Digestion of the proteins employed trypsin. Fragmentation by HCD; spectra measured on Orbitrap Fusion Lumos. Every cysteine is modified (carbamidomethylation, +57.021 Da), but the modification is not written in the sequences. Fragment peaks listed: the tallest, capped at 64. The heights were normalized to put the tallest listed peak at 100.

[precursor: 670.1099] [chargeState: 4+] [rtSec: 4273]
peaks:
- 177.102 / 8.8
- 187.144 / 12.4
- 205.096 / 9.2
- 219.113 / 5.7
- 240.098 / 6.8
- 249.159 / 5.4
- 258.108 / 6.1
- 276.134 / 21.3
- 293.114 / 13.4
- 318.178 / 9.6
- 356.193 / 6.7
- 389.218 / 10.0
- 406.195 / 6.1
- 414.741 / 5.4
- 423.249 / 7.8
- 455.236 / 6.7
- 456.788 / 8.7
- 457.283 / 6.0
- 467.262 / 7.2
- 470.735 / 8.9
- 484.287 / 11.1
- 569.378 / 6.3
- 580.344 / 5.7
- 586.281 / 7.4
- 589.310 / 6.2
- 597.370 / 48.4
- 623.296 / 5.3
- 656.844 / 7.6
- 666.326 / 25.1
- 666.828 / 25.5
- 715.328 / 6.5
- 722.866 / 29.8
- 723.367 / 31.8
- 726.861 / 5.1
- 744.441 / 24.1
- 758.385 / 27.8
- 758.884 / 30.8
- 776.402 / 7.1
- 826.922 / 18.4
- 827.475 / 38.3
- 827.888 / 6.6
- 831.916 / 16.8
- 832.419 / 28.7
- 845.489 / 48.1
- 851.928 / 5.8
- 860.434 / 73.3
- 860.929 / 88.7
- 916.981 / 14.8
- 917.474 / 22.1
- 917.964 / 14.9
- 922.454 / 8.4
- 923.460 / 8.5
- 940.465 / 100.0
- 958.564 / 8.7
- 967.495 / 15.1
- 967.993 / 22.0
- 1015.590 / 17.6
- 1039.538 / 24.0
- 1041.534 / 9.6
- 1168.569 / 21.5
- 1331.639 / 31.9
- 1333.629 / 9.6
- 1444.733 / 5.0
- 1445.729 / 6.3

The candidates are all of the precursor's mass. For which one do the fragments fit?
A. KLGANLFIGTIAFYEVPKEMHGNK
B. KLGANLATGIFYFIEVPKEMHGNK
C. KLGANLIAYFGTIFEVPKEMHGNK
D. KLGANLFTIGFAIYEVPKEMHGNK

D; KLGANLFTIGFAIYEVPKEMHGNK.

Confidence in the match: confident
Annotation: 318.178 y3, 455.236 y4, 586.281 y5, 715.328 y6, 940.465 y8, 470.735 y8(2+), 1039.538 y9, 1168.569 y10, 1331.639 y11, 666.326 y11(2+), 1444.733 y12, 722.866 y12(2+), 758.385 y13(2+), 831.916 y14(2+), 860.434 y15(2+), 916.981 y16(2+), 967.495 y17(2+), 484.287 b5, 597.370 b6, 744.441 b7, 845.489 b8, 423.249 b8(2+), 958.564 b9, 1015.590 b10, 922.454 y8-H2O, 851.928 y15-NH3(2+), 467.262 b5-NH3, 580.344 b6-NH3, 827.475 b8-H2O, 414.741 b8-NH3(2+), 569.378 a6, 177.102 int. GF-CO, 205.096 int. GF, 219.113 int. FA, 276.134 int. GFA, 293.114 int. YE, 356.193 int. LGAN, 389.218 int. IGFA, 406.195 int. IYE, 623.296 int. PKEMH, 666.828 y11(2+)+i, 723.367 y12(2+)+i, 758.884 y13(2+)+i, 832.419 y14(2+)+i, 860.929 y15(2+)+i, 923.460 y8-H2O+i, 967.993 y17(2+)+i, 1445.729 y12+i